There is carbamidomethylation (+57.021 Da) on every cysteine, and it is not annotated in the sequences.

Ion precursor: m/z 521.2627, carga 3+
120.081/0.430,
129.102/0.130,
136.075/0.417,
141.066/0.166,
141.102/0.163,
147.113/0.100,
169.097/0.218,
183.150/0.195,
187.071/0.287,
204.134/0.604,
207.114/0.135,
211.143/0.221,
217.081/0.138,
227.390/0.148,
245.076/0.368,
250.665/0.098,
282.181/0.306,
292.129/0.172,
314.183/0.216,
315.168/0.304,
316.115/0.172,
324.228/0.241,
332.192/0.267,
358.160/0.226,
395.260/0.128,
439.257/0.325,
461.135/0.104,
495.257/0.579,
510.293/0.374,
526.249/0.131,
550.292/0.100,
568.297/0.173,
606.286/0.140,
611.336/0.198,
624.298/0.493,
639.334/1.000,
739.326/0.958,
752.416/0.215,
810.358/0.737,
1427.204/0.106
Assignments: 147.113 y1 +K | 204.134 y2 +G | 332.192 y3 +Q | 495.257 y4 +Y | 624.298 y5 +E | 739.326 y6 +D | 810.358 y7 +A | 169.097 b2 +AP | 282.181 b3 +I | 395.260 b4 +L | 510.293 b5 +D | 639.334 b6 +E | 752.416 b7 +I | 129.102 y1-18 | 314.183 y3-18 | 315.168 y3-17 | 606.286 y5-18 | 141.102 a2 | 611.336 a6 | 183.150 int. PI-28 | 187.071 int. AD | 211.143 int. PI | 217.081 int. DE-28 | 245.076 int. DE | 292.129 int. YQ | 316.115 int. ADE | 324.228 int. PIL | 358.160 int. LDE | 439.257 int. PILD | 568.297 int. PILDE | 136.075 Y immonium
Candidates, best first:
1. APILDEIADEYQGK, 0.99
PTMs: none
Elemental formula: C69H108N16O25
Bonds covered: 12 of 13
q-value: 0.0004
Protein's organism: Escherichia coli
Cleavage: one end was not made by the enzyme
Residues whose order the peaks leave open: A1-P2

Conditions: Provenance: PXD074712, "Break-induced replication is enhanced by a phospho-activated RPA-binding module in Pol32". Species listed for the study: Escherichia coli and Saccharomyces cerevisiae. Recorded for this sample: material: recombinant Trx-Pol32 RBM (aa 248-264) fusion protein expressed in E. coli; treatment: in vitro kinase reaction with TAP-tagged Rim11. Enzyme: trypsin. Instrument used: Orbitrap Exploris 480. Fragmentation used: HCD.